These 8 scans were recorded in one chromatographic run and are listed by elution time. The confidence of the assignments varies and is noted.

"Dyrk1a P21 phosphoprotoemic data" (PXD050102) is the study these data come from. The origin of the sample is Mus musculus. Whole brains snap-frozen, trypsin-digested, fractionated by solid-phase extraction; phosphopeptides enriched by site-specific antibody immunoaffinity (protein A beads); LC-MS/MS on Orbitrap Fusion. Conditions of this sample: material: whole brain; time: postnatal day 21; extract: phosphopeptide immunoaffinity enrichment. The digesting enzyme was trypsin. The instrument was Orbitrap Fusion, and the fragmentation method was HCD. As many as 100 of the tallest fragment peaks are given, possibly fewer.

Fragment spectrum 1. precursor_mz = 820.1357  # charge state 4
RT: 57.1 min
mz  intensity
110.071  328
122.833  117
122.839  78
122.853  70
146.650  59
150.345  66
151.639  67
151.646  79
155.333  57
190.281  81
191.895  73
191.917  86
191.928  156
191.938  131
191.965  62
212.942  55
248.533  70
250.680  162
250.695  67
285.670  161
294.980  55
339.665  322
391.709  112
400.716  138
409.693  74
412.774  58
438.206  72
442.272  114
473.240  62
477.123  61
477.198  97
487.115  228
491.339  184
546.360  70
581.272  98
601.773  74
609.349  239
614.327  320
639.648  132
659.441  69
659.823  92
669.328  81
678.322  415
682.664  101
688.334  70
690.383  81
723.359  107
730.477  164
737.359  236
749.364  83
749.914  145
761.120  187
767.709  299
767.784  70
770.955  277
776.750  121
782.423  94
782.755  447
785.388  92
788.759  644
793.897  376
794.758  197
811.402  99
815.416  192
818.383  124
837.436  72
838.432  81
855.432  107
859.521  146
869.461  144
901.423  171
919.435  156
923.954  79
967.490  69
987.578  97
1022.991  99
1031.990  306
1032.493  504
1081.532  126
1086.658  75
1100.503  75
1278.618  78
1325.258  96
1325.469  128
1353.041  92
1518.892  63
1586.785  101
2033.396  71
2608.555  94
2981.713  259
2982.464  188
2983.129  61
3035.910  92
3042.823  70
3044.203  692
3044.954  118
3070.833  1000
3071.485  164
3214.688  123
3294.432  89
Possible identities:
  (tmtpro)-HQETYGSTQHLPYSEVVTS(ph)APGTM(ox)TR | 98%
Mods: a TMTpro tag on the N-terminus, phosphorylation on S19 and oxidation on M24
Chemical formula: C131[13C]7H215N36[15N]2O50PS
Backbone bonds with an ion: 12 of 25
Peak labels:
110.071 immonium H
285.670 b2++
339.665 y6++
391.709 b4-H2O++
400.716 b4++
409.693 y8-H3PO4++
442.272 b1
473.240 b5-H2O++
477.198 internal-PYSE
581.272 y5
614.327 y6-CH4SO
659.823 b9-H2O++
678.322 y6
688.334 b15+++
737.359 b10++
749.364 y7
782.423 b4-H2O
785.388 b11-NH3++
793.897 b11++
818.383 y8-H3PO4
919.435 y9-H3PO4
923.954 b13++
967.490 b14++
1022.991 b15-H2O++
1031.990 b15++
1032.493 b15++ M+1
1081.532 b16++
1586.785 b11

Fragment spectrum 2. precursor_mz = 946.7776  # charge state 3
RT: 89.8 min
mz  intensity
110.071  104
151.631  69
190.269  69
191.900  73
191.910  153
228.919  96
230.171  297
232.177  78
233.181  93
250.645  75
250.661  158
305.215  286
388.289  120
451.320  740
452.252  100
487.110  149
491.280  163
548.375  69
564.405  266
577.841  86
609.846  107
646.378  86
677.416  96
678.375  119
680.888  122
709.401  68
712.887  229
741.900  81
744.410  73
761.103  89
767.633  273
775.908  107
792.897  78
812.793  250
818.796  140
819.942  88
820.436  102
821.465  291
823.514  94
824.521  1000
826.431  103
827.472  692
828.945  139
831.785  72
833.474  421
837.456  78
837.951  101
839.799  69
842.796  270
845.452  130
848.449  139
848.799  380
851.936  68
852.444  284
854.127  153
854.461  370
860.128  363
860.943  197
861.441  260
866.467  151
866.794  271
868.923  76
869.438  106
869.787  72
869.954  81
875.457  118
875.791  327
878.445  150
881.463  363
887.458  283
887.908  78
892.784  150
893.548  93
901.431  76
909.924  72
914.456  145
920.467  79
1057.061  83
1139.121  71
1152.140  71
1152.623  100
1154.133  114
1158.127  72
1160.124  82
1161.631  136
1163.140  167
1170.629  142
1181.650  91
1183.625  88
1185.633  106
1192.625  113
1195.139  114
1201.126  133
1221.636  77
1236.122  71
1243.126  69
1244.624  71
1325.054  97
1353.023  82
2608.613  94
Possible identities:
  (tmtpro)-M(ox)ELGTPLRHS(ph)GS(ph)TS(ph)PYLK(tmtpro) | 50%
  (tmtpro)-M(ox)ELGTPLRHS(ph)GST(ph)S(ph)PYLK(tmtpro) | 40%
Taxon: Mus musculus
Peak labels for the first candidate:
110.071 immonium H
305.215 tag ion
451.320 y1
452.252 b1
564.405 y2
609.846 b8++
678.375 b9++
712.887 b10-H3PO4++
824.521 y4
852.444 b5
893.548 y5-H3PO4

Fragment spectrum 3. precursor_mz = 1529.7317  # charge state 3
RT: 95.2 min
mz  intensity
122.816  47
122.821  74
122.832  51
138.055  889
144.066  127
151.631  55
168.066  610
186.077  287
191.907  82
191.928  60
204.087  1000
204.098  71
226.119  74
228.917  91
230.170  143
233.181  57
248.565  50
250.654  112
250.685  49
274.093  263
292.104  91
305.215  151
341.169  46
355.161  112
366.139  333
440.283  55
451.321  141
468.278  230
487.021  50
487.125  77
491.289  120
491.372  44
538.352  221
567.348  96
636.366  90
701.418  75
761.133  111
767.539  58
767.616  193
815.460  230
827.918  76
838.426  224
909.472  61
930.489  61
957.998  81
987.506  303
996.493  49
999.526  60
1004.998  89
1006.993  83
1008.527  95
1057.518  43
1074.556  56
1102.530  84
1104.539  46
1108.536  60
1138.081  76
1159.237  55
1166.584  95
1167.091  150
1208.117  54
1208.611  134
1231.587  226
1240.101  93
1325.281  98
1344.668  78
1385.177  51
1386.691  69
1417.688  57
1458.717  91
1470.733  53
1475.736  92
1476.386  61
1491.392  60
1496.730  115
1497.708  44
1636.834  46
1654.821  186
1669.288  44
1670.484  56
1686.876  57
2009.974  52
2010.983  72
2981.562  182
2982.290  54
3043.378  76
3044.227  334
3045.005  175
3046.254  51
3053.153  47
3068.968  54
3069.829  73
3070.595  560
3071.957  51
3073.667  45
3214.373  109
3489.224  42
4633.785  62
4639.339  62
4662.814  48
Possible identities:
  (tmtpro)-YVSS(ph)DGTEK(tmtpro)EEVTMQGM(ox)PQEPVNIEDGDNYSK(tmtpro) with an M+2 precursor | 90%
Mods: a TMTpro tag on the N-terminus, phosphorylation on S4, a TMTpro tag on K9, oxidation on M17 and a TMTpro tag on K32
Chemical formula: C173[13C]21H306N41[15N]6O73PS2
Backbone bonds with an ion: 16 of 31
Taxon: Mus musculus
Peak labels:
305.215 tag ion
355.161 internal-PQE
440.283 a1
451.321 y1
468.278 b1
538.352 y2
567.348 b2
636.366 b3-H2O
701.418 y3
815.460 y4
827.918 y12++
838.426 b5-H3PO4
930.489 y5
957.998 b12-H3PO4++
987.506 y6
996.493 b7-H3PO4
1004.998 y15++
1006.993 b12++
1008.527 b13-H3PO4++
1057.518 b13++
1102.530 y7
1138.081 b15-H3PO4++
1166.584 b16-H3PO4++
1167.091 b16-H3PO4++ M+1
1231.587 y8
1240.101 b17-H3PO4++
1344.668 y9
1458.717 y10
1636.834 y12-H2O
1654.821 y12
1669.288 b24-NH3++
1686.876 b10-H3PO4

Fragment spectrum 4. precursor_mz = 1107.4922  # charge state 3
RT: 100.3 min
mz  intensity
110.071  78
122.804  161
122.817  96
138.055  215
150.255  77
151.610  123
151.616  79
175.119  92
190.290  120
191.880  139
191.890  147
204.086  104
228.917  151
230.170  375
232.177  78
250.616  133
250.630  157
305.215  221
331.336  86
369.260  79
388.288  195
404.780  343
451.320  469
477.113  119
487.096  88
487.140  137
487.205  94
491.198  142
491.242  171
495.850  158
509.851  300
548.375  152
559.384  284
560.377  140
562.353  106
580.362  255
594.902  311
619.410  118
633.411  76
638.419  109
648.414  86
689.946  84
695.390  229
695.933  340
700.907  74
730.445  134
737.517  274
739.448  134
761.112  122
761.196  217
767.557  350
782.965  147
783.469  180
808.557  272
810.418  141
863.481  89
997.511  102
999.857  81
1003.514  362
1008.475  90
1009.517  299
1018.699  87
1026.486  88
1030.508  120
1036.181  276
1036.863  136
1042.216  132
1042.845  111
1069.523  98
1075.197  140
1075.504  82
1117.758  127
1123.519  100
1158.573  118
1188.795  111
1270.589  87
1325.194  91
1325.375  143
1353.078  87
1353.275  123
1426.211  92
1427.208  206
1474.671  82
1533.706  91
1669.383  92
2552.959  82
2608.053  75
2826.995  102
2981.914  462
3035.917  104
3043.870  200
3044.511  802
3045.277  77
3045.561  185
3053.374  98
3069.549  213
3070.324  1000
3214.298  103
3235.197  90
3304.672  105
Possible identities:
  (tmtpro)-K(tmtpro)APLVASDSSS(ph)S(ph)GGS(ph)DSEDDEK(tmtpro) | 25%
  (tmtpro)-K(tmtpro)APLVASDSSSS(ph)GGS(ph)DS(ph)EDDEK(tmtpro) | 25%
  (tmtpro)-K(tmtpro)APLVASDSSS(ph)SGGS(ph)DS(ph)EDDEK(tmtpro) | 15%
  (tmtpro)-K(tmtpro)APLVASDSSS(ph)S(ph)GGSDS(ph)EDDEK(tmtpro) | 10%
Peak labels for the first candidate:
305.215 tag ion
369.260 b1++
404.780 b2++
451.320 y1
509.851 b4++
559.384 b5++
562.353 y2-H2O
580.362 y2
594.902 b6++
638.419 b7++
695.390 y3
695.933 b8++
730.445 b9-H2O++
737.517 b1
739.448 b9++
782.965 b10++
783.469 b10++ M+1
808.557 b2
810.418 y4
1008.475 y6-H2O
1018.699 b4
1026.486 y6
1117.758 b5
1123.519 y7-H2O
1188.795 b6
2608.053 b19-H2O

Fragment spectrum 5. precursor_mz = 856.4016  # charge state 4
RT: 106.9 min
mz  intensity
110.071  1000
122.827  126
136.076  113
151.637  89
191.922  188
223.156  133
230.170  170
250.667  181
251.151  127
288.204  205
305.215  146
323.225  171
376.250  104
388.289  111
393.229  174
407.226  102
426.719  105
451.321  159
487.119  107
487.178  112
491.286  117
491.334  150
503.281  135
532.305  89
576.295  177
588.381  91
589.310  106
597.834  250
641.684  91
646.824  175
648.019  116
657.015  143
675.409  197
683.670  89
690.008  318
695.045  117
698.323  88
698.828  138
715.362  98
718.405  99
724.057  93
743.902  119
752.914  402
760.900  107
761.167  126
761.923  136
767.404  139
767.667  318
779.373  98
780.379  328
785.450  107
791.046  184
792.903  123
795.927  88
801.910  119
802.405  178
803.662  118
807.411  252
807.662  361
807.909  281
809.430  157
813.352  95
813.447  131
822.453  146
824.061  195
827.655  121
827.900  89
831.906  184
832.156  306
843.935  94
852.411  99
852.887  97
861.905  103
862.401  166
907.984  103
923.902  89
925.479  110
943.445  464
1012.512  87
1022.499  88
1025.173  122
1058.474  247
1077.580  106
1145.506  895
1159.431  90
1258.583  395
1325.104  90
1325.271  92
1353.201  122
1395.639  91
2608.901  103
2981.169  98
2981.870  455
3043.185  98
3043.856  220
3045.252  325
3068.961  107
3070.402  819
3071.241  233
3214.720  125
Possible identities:
  (tmtpro)-AS(ph)SK(tmtpro)NDLQS(ph)PTEHISDYGFGGVMGR with an M+1 precursor | 40%
  (tmtpro)-ASS(ph)K(tmtpro)NDLQS(ph)PTEHISDYGFGGVMGR with an M+1 precursor | 35%
  (tmtpro)-ASSK(tmtpro)NDLQS(ph)PT(ph)EHISDYGFGGVMGR with an M+1 precursor | 5%
Peak labels for the first candidate:
110.071 immonium H
136.076 immonium Y
305.215 tag ion
376.250 b1
532.305 b3-H3PO4
576.295 y6
698.323 y13++
698.828 y22++++
780.379 y8
852.887 y16-H2O++
861.905 y16++
862.401 y16++ M+1
943.445 y9
1058.474 y10
1145.506 y11
1258.583 y12
1395.639 y13

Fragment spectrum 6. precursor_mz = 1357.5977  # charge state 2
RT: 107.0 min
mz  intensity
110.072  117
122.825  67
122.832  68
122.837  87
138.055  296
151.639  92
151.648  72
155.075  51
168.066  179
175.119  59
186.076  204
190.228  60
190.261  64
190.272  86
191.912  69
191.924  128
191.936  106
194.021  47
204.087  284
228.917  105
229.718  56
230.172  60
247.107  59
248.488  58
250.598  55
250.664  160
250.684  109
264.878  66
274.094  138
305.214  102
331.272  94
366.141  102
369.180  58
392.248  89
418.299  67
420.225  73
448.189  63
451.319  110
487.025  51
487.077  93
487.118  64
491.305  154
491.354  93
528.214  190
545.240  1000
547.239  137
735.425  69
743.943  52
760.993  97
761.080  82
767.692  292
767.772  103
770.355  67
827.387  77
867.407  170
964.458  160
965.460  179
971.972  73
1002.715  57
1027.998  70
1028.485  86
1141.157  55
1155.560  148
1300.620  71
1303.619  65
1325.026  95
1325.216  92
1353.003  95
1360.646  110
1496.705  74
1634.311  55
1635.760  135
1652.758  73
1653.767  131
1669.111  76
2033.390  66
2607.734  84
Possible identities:
  (tmtpro)-SLTEMSSDFGHSS(ph)PPPQPPSMN | 75%
  (tmtpro)-SLTEMSSDFGHS(ph)SPPPQPPSMN | 15%
Taxon: Mus musculus
Peak labels for the first candidate:
110.072 immonium H
305.214 tag ion
392.248 b1
420.225 internal-PPPQ
448.189 y4
528.214 y5-NH3
545.240 y5
735.425 b4
770.355 y7
867.407 y8
964.458 y9
965.460 y9 M+1
1155.560 b8
1496.705 b11
1652.758 b13-H3PO4
1653.767 b13-H3PO4 M+1

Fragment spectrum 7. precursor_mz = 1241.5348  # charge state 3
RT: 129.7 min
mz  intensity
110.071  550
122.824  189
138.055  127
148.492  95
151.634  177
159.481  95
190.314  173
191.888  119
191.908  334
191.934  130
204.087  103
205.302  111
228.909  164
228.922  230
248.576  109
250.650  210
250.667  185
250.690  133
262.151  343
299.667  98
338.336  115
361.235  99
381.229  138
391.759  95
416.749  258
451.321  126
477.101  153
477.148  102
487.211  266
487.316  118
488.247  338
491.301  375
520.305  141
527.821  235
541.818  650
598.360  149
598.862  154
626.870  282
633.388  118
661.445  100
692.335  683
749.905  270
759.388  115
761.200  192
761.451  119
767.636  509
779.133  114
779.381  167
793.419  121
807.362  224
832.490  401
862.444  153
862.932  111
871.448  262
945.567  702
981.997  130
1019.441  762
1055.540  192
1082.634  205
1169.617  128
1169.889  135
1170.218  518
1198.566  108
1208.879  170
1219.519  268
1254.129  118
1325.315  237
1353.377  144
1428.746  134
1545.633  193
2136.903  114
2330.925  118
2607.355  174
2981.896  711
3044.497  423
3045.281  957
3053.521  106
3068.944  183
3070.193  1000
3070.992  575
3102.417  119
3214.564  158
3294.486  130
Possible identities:
  (tmtpro)-SQLQALHIGMDSSS(ph)IGS(ph)GPGDAEPDDGFPESR with an M+1 precursor | 60%
  (tmtpro)-SQLQALHIGMDSS(ph)SIGS(ph)GPGDAEPDDGFPESR with an M+1 precursor | 30%
Taxon: Mus musculus
Peak labels for the first candidate:
110.071 immonium H
262.151 y2
488.247 y4
520.305 b2
541.818 b7++
598.360 b8++
598.862 b8++ M+1
626.870 b9++
633.388 b3
692.335 y6
749.905 b11++
761.451 b4
793.419 b12++
807.362 y7
832.490 b5
871.448 b14-H3PO4++
945.567 b6
1019.441 y9
1082.634 b7
1219.519 y11
1545.633 y15

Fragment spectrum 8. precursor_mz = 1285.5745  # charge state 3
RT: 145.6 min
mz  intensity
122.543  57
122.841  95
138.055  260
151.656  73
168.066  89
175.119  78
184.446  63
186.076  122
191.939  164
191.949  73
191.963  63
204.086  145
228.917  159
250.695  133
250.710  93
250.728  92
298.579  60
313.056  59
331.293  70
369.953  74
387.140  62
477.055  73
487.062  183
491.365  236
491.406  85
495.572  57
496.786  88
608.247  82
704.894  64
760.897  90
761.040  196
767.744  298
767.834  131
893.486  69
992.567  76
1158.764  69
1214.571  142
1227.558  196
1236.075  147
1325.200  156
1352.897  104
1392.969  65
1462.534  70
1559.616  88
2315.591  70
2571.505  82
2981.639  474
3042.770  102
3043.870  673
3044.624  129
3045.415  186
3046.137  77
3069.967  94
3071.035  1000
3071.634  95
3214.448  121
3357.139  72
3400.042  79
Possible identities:
  (tmtpro)-SSVSDLVNS(ph)LTSEMLM(ox)LSPGSEEDEAHEGC(cam)SR with an M+1 precursor | 15%
  (tmtpro)-SSVSDLVNS(ph)LTSEM(ox)LMLSPGSEEDEAHEGC(cam)SR with an M+1 precursor | 15%
  (tmtpro)-SSVSDLVNSLTSEM(ox)LMLS(ph)PGSEEDEAHEGC(cam)SR with an M+1 precursor | 15%
  (tmtpro)-SSVSDLVNSLTS(ph)EM(ox)LMLSPGSEEDEAHEGC(cam)SR with an M+1 precursor | 5%
Peak labels for the first candidate:
175.119 y1
608.247 y5
893.486 b6
992.567 b7
1462.534 y13
1559.616 y14